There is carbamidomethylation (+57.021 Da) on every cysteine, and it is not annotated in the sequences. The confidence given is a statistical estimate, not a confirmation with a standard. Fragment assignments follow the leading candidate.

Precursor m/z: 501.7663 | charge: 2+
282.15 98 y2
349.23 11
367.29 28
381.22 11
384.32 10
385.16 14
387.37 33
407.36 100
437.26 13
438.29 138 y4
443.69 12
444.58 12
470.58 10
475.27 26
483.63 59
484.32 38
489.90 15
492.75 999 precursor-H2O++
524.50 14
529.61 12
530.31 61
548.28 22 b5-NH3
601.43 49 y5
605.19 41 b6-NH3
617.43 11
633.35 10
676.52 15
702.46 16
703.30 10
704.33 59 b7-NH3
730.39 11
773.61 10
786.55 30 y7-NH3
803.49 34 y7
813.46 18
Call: QATTYGVPR[Label:13C(6)15N(4)]
Confidence: 99%
Modifications: a heavy SILAC label on R9
Formula: C37[13C]6H69N9[15N]4O14
Error: +1.1 ppm
Share of listed intensity explained: 72%
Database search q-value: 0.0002
Taxon: Staphylococcus aureus
Measured neutral mass: 1001.518 Da

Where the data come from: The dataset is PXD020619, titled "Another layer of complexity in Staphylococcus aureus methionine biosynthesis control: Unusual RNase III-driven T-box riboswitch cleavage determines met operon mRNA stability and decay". Sample: Staphylococcus aureus subsp. aureus str. Newman. Proteolytic enzyme: trypsin. Tandem mass spectra were obtained by CID. MS2 resolution: low (0.5 m/z tolerance).